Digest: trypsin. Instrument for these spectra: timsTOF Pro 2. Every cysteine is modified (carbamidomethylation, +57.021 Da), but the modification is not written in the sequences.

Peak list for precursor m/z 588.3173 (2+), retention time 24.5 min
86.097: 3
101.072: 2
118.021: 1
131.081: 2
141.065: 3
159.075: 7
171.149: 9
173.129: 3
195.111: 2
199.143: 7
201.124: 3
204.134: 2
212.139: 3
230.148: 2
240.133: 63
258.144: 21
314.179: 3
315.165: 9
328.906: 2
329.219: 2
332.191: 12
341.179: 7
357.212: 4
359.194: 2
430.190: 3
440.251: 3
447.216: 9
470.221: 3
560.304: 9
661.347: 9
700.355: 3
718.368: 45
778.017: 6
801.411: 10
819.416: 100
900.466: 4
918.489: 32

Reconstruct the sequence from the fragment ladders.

The precursor at m/z 588.3173, charge 2+, has a neutral mass of 1174.620 Da.

Reading the y ions from the C-terminus, with water plus a proton (19.018) as the start:
y2 204.134: +185.116 = possibly G + K (order not shown)
y3 332.191: +128.057 = Q
y4 447.216: +115.025 = D
y5 560.304: +113.088 = L/I
y6 661.347: +101.043 = T
y7 718.368: +57.021 = G
y8 819.416: +101.048 = T
y9 918.489: +99.073 = V
From the last y ion up to MH+: 257.14 = possibly E + K, or R + T (order not shown)

The b-ion series, read from the N-terminus, with a start of 1.007 (one proton):
b2 159.075: +158.068 = possibly A + S, or G + T (order not shown)
b3 258.144: +99.069 = V
b4 357.212: +99.068 = V

That gives (158.068 Da)VVTGTLDQ(185.116 Da); these steps do not settle the rest. Mass does not tell L from I, so L stands for either.

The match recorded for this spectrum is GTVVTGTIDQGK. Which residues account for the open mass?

- GT: calculated 158.069, observed 158.068
- GK: calculated 185.116, observed 185.116
The whole peptide comes to 1174.619 Da, against 1174.620 measured.

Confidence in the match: high
Explained peaks: 86.097 = imm. L/I, 131.081 = a2, 141.065 = b2-H2O, 159.075 = b2, 171.149 = internal-VV-CO, 173.129 = internal-TV-CO, 199.143 = internal-VV, 201.124 = internal-TV, 204.134 = y2, 230.148 = a3, 240.133 = b3-H2O, 258.144 = b3, 314.179 = y3-H2O, 315.165 = y3-NH3, 329.219 = a4, 332.191 = y3, 357.212 = b4, 430.190 = y4-NH3, 440.251 = b5-H2O, 447.216 = y4, 560.304 = y5, 661.347 = y6, 700.355 = y7-H2O, 718.368 = y7, 801.411 = y8-H2O, 819.416 = y8, 900.466 = y9-H2O, 918.489 = y9